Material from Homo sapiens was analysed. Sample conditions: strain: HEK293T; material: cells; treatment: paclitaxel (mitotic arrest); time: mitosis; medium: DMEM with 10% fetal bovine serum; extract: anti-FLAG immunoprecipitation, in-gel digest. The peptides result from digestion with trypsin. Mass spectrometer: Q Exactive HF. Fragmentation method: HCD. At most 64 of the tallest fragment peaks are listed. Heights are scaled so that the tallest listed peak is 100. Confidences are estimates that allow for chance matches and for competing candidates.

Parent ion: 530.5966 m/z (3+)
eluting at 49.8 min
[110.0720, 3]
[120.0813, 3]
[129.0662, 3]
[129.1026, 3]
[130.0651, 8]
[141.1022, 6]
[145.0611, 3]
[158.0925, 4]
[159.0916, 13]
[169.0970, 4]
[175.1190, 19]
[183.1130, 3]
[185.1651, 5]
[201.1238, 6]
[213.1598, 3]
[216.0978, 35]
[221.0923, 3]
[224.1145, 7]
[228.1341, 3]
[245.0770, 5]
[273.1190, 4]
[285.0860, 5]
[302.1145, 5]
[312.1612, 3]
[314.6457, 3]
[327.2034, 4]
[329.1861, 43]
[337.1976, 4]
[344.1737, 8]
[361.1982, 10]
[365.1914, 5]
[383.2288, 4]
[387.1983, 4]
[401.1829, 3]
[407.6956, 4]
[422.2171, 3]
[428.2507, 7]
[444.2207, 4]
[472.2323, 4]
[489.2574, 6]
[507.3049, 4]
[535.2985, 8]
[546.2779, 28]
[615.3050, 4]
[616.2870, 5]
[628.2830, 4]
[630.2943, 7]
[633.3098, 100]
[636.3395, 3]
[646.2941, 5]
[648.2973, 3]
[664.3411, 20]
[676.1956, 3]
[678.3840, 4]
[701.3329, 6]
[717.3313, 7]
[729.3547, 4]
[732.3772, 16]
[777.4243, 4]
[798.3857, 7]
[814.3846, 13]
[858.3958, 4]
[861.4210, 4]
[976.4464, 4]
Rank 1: TNLVWDEVSGQWR
Estimated confidence: very high, 99%
Modifications: none; Molecular formula: C71H104N20O22; Monoisotopic mass: 1588.7634 Da; Precursor mass error: +2.9 ppm; Explained intensity: 58%; From protein: Ribosome biogenesis regulatory protein homolog (RRS1, Q15050); Position in protein: 129-141; Organism: Homo sapiens
Peak identities: internal SG 145.0611, y1-NH3+ 158.0925, imm(W) 159.0916, y1+ 175.1190, internal LV-CO 185.1651, internal LV 213.1598, b2+ 216.0978, internal NL 228.1341, internal DE 245.0770, internal SGQ 273.1190, internal WD 302.1145, internal NLV 327.2034, y2-NH3+ 344.1737, y2+ 361.1982, internal VWD 401.1829, b4+ 428.2507, y3-NH3+ 472.2323, y3+ 489.2574, y4+ 546.2779, y5-H2O+ 615.3050, y5-NH3+ 616.2870, y5+ 633.3098, b6+ 729.3547, y6+ 732.3772, b7+ 858.3958, y7+ 861.4210, y8+ 976.4464